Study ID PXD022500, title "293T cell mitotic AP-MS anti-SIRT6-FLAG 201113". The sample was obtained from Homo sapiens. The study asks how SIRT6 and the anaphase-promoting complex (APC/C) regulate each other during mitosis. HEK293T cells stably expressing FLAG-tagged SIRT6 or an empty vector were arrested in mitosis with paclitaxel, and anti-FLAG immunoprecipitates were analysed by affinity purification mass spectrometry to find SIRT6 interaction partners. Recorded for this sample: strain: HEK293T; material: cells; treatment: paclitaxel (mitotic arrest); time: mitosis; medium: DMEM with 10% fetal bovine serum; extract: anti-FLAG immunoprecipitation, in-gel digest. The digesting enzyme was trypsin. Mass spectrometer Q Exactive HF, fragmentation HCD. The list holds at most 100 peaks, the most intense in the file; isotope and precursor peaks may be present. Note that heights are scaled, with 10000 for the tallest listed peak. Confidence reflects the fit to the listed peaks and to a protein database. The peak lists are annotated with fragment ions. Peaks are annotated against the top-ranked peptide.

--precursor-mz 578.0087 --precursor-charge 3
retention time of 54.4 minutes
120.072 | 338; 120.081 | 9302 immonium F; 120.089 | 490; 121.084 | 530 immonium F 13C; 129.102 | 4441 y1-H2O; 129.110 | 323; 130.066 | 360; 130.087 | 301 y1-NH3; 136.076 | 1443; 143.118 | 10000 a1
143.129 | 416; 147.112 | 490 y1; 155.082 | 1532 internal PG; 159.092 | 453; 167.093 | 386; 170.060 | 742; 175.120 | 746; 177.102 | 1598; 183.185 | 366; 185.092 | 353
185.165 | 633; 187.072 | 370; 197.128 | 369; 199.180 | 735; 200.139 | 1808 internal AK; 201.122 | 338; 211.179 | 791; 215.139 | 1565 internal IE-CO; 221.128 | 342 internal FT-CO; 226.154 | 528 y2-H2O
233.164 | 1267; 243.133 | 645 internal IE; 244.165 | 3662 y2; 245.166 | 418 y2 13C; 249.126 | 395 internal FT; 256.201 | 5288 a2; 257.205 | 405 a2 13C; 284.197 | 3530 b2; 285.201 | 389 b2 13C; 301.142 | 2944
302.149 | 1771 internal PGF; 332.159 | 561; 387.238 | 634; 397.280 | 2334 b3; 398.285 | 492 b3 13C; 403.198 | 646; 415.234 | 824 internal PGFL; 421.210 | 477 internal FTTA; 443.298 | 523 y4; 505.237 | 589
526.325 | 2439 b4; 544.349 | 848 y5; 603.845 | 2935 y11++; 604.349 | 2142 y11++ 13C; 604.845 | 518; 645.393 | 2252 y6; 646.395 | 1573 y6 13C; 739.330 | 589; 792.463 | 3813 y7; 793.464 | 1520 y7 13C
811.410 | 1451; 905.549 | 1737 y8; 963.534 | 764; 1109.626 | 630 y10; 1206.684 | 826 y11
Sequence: [Carbamidomethyl]-IIIEPGFLFTTAKPK
Assignment confidence: 75%